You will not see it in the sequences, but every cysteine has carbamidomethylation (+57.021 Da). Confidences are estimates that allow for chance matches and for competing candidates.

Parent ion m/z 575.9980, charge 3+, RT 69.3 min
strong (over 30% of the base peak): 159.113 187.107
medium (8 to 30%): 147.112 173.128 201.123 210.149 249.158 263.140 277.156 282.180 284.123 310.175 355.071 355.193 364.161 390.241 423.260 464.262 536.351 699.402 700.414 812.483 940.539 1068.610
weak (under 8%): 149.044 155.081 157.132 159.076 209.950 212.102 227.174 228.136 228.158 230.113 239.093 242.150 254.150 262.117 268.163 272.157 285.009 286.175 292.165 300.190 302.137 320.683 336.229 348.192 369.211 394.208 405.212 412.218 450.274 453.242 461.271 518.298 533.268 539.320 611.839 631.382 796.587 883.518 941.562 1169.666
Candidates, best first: {"SVVSLATGAGAIYLLYK": 0.99}
Modified residues: none | Formula: C81H132N18O23 | Calculated mass: 1724.9713 Da | Bonds covered: 12 of 16 | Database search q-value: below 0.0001 | Source protein: Armadillo repeat-containing protein 12 (ARMC12, Q5T9G4) | Residues: 17-33 | Precursor neutral mass: 1724.972 Da | Order taken from the database: S1-V2, S4-A6, G8-A9
What each peak is: a2 at 159.113, b2 at 187.107, y2 at 310.175, y5 at 699.402, IY internal at 277.156, y1 at 147.112, y3 at 423.260, y6 at 812.483, y4 at 536.351, y8 at 940.539, SL internal at 201.123, IY-CO internal at 249.158, SL-CO internal at 173.128, y10 at 1068.610, b4-H2O at 355.193, VSL-H2O internal at 282.180, b3 at 286.175, GAI internal at 242.150, GAIY internal at 405.212, LL internal at 227.174, y7 at 883.518, AIYL internal at 461.271, y2-H2O at 292.165, y12-H2O++ at 611.839, AIY internal at 348.192, SLA-H2O internal at 254.150, b3-H2O at 268.163, SLA internal at 272.157, b6-H2O at 539.320, ATG internal at 230.113, VSL internal at 300.190, ATG-H2O internal at 212.102, TG internal at 159.076, y11 at 1169.666

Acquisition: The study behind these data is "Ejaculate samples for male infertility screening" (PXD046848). The material is from Homo sapiens. Conditions of this sample: material: spermatozoa; clinical group: healthy normozoospermic fertile. enzyme=trypsin. Run on Q Exactive HF.